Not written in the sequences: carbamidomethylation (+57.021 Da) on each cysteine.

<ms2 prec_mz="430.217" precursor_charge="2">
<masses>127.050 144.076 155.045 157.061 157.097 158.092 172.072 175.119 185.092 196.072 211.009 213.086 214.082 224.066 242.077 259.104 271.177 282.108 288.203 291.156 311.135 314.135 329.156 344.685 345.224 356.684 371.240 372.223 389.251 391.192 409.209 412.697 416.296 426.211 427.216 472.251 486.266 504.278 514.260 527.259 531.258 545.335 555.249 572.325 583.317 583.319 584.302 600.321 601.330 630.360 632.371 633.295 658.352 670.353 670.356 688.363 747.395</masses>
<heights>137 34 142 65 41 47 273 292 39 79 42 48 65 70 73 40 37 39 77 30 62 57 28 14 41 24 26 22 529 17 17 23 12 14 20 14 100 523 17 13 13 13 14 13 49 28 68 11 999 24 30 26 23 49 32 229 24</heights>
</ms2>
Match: GNSPDTLR (confidence 99%)
PTMs: none | Formula: C34H58N12O14 | Share of listed intensity explained: 78% | Backbone bonds with an ion: 6 of 7 | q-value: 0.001 | Protein's organism: Mus musculus | Termini: one end was not made by the enzyme | Residues whose order the peaks leave open: G1-N2
Identified fragments:
| m/z | ion |
|---|---|
| 175.119 | y1 |
| 288.203 | y2 |
| 389.251 | y3 |
| 504.278 | y4 |
| 601.330 | y5 |
| 688.363 | y6 |
| 344.685 | y6(2+) |
| 172.072 | b2 |
| 259.104 | b3 |
| 158.092 | y1-NH3 |
| 271.177 | y2-NH3 |
| 371.240 | y3-H2O |
| 372.223 | y3-NH3 |
| 486.266 | y4-H2O |
| 583.319 | y5-H2O |
| 584.302 | y5-NH3 |
| 670.353 | y6-H2O |
| 155.045 | b2-NH3 |
| 242.077 | b3-NH3 |
| 144.076 | a2 |
| 157.097 | SP-CO internal |
| 185.092 | SP internal |
| 213.086 | PD internal |
| 314.135 | PDT internal |
| 427.216 | PDTL internal |

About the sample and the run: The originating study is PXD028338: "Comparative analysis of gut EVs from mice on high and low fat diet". The sample analysed here came from Mus musculus. Sample details: material: small intestine-derived extracellular vesicles; treatment: high-fat diet; extract: ultracentrifugation and sucrose cushion EV pellet. Protein digestion was performed with trypsin. Mass spectrometer used: Q Exactive HF.